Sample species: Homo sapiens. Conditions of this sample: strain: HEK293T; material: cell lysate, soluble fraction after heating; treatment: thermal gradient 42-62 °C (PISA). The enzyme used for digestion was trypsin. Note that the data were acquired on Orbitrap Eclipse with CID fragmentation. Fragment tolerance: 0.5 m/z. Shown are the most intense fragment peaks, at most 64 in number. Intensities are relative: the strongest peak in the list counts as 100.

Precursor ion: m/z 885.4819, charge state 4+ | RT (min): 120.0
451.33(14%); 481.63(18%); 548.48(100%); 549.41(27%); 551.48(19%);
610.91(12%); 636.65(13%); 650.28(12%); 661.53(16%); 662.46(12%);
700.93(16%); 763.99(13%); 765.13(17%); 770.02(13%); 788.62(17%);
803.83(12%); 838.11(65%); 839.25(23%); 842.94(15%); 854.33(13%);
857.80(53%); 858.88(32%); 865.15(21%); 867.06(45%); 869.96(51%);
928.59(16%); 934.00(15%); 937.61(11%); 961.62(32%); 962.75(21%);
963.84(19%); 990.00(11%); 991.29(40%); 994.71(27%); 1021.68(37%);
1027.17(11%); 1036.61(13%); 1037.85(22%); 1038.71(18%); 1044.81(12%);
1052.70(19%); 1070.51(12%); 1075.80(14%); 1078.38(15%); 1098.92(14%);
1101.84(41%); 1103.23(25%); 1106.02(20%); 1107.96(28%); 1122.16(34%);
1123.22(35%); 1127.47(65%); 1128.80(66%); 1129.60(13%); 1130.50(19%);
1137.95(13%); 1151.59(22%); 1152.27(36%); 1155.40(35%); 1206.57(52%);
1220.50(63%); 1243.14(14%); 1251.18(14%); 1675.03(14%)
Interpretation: [TMTpro]-ENSPAAFPDREGVPPTALFHPM[Oxidation]PVLPK[TMTpro]
How sure: fairly high, 90%
Modifications: a TMTpro tag on the N-terminus, oxidation on M22 and a TMTpro tag on K27
Bonds covered: 9 of 26
Taxon: Homo sapiens
Precursor neutral mass: 3537.898 Da
Peaks accounted for:
451.33 y1
548.48 y2 or b2
551.48 y7^2
661.53 y3
788.62 b12^2
838.11 b13^2
857.80 y5
858.88 y5 13C
1021.68 b7
1075.80 y17^2
1101.84 y7
1151.59 b19^2
1675.03 b13